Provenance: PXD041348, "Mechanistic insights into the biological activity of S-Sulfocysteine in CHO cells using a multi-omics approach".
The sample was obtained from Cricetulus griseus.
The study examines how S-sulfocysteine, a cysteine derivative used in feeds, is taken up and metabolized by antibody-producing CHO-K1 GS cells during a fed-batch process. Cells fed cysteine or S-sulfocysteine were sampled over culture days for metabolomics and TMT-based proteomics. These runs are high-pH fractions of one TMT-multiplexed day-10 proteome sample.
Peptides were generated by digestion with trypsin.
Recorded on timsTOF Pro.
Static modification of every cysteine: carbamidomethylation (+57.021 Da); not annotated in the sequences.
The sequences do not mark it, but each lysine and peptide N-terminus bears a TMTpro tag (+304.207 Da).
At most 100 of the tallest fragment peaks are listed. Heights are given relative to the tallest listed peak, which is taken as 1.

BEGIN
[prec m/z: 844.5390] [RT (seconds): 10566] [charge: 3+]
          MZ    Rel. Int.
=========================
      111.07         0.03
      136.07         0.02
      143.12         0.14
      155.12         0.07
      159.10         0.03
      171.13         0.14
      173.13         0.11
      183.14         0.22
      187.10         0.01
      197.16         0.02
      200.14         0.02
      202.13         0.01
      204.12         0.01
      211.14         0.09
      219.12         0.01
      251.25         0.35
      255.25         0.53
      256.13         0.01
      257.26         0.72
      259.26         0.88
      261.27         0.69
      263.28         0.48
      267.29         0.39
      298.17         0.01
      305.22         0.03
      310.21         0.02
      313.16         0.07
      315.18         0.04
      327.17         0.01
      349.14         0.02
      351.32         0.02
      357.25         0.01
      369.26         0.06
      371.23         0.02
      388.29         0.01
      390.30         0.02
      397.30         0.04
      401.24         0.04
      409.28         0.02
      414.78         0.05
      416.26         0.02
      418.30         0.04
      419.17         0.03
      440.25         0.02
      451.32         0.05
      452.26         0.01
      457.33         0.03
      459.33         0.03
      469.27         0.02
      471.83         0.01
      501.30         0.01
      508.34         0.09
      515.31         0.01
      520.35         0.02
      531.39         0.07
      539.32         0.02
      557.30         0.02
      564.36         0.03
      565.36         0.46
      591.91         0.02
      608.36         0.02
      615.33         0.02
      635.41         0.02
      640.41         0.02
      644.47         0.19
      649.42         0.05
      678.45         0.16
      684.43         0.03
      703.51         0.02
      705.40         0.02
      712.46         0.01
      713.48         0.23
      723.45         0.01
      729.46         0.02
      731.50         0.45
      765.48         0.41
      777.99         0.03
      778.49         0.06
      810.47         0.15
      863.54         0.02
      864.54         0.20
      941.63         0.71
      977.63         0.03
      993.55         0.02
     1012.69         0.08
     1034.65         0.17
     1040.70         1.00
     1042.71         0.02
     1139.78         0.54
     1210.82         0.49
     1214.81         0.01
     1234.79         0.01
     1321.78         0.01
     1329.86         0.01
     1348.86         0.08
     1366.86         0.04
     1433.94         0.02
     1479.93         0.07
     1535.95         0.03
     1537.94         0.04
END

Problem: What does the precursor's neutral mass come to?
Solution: Subtract 1.00728 from the m/z and multiply the result by 3: 2530.595 Da.

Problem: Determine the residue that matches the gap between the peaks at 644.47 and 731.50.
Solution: Measured gap 87.03 versus residue mass 87.03: a match to serine (S).

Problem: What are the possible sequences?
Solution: ILLSPLVVASSLGLVSLGGK
Estimated confidence: 0.99

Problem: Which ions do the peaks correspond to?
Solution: 298.17 internal LSP, 305.22 cleaved tag, 310.21 internal PLV, 371.23 internal SLGL, 390.30 a1, 409.28 internal PLVV, 418.30 b1, 451.32 y1, 508.34 y2, 565.36 y3, 644.47 b3, 678.45 y4, 713.48 b4-H2O, 731.50 b4, 765.48 y5, 864.54 y6, 941.63 b6, 977.63 y7, 1034.65 y8, 1040.70 b7, 1139.78 b8, 1366.86 b11-H2O, 1479.93 b12-H2O

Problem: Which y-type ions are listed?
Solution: y1, y2, y3, y4, y5, y6, y7 and y8.

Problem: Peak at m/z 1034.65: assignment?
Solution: The peak at m/z 1034.65 is assigned to y8, which represents the last 8 residues (GLVSLGGK), charge 1+.

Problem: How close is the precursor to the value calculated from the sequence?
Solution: The calculated m/z equals 844.5392; accordingly, the error equals -0.3 ppm.